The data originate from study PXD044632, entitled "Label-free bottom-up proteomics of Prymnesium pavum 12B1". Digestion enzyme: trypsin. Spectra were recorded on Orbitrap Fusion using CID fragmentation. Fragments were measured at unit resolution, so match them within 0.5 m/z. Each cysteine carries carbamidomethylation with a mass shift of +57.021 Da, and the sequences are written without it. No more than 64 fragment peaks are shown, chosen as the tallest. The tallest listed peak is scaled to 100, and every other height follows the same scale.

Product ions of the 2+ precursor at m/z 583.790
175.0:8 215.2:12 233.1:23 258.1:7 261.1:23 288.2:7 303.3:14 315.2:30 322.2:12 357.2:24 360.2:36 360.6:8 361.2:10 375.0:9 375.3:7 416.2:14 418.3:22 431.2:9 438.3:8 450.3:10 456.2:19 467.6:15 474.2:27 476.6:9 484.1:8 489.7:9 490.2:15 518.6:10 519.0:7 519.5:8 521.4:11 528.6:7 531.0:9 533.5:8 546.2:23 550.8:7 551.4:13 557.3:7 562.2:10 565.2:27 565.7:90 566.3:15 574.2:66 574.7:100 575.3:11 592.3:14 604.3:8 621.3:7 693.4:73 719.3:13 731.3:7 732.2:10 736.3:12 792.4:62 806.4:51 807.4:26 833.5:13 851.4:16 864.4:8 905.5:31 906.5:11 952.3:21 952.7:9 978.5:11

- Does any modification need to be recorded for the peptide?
  None.

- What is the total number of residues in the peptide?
  The peptide is 10 residues long.

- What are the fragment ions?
  175.0 [y1] | 303.3 [y2] | 418.3 [y3] | 546.2 [y4] | 693.4 [y5] | 792.4 [y6] | 978.5 [y8] | 375.3 [b4] | 474.2 [b5] | 621.3 [b6] | 864.4 [b8] | 258.1 [b3-H2O] | 357.2 [b4-H2O] | 456.2 [b5-H2O] | 731.3 [b7-H2O] | 574.7 [prec-H2O++]

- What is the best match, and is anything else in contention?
  STSVVFQDQR [confident]

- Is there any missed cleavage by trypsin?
  Missed sites: 0.

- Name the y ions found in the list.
  y1, y2, y3, y4, y5, y6 and y8.

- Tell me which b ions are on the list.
  b4, b5, b6 and b8.